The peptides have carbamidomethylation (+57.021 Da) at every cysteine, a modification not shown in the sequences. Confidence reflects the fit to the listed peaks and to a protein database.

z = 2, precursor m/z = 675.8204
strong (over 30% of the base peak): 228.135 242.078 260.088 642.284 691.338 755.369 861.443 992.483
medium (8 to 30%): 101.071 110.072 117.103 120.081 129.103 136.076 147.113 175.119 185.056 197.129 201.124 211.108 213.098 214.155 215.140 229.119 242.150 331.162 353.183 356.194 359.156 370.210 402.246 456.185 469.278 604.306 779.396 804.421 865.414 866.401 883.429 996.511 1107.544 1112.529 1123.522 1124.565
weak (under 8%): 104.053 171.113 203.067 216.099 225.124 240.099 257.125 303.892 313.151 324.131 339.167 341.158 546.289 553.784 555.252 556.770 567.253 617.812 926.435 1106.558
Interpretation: DSGVMGISSDQVR
Estimated probability: 0.99
Modifications: none; Formula: C53H91N17O22S; Calculated mass: 1349.6245 Da; Precursor mass error: +1.3 ppm; Share of listed intensity explained: 50%; Source protein: Protein LEG1 homolog (LEG1, Q6P5S2); Taxon: Homo sapiens; Measured neutral mass: 1349.626 Da
Fragment annotation: imm(Q) at 101.071, imm(M) at 104.053, int GI at 171.113, y1 at 175.119, b2-18 at 185.056, int IS at 201.124, b2 at 203.067, int QV at 228.135, b3-18 at 242.078, b3 at 260.088, a4 at 331.162, b4 at 359.156, y3 at 402.246, y5 at 604.306, y6 at 691.338, y7 at 804.421, y8 at 861.443, y9 at 992.483

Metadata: The biological material was derived from Homo sapiens. Experimental condition: material: stimulated saliva; extract: LysC and trypsin digest; method: nano-LC C18 reversed phase, Q Exactive HF, top12 DDA HCD. MS2 fragmentation method: HCD.